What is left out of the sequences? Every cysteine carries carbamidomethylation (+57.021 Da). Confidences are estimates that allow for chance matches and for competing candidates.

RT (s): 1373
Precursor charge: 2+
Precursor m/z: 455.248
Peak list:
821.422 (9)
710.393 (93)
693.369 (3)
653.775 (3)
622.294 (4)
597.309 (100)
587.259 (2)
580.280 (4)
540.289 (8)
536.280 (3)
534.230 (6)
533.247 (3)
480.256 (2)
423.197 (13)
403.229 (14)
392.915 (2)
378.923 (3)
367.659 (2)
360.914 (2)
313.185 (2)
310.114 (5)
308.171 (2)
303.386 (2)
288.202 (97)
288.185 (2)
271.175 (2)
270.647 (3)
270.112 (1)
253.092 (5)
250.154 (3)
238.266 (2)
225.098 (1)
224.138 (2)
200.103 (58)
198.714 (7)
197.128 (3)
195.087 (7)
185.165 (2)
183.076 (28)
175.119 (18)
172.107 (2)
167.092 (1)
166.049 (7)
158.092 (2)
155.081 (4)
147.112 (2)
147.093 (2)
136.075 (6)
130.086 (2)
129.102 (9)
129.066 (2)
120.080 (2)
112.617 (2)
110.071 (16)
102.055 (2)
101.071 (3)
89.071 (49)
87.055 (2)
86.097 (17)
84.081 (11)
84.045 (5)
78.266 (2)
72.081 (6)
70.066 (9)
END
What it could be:
  AQLGHDLR, 0.99
Theoretical neutral mass: 908.4828 Da
Intensity explained: 76%
From protein: Sugar nucleotide epimerase related (A0A3Q0KQB7)
Neutral mass: 908.481 Da
Peak labels:
| m/z | ion |
|---|---|
| 84.045 | Q-NH3 immonium |
| 86.097 | L/I immonium |
| 101.071 | Q immonium |
| 110.071 | H immonium |
| 158.092 | y1-NH3 |
| 167.092 | internal-GH-CO |
| 172.107 | a2 |
| 175.119 | y1 |
| 183.076 | b2-NH3 |
| 195.087 | internal-GH |
| 200.103 | b2 |
| 225.098 | internal-HD-CO |
| 253.092 | internal-HD |
| 270.647 | y4 2+ |
| 271.175 | y2-NH3 |
| 288.202 | y2 |
| 308.171 | internal-LGH |
| 310.114 | internal-GHD |
| 313.185 | b3 |
| 403.229 | y3 |
| 423.197 | internal-LGHD |
| 540.289 | y4 |
| 580.280 | y5-NH3 |
| 597.309 | y5 |
| 622.294 | b6 |
| 693.369 | y6-NH3 |
| 710.393 | y6 |
| 821.422 | y7-NH3 |

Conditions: Taxon: Schistosoma mansoni. Experimental condition: material: esophageal fragment of adult worm; time: adult, 45 days after mouse infection. Cleaved with trypsin. What were the spectra measured on? Q Exactive HF.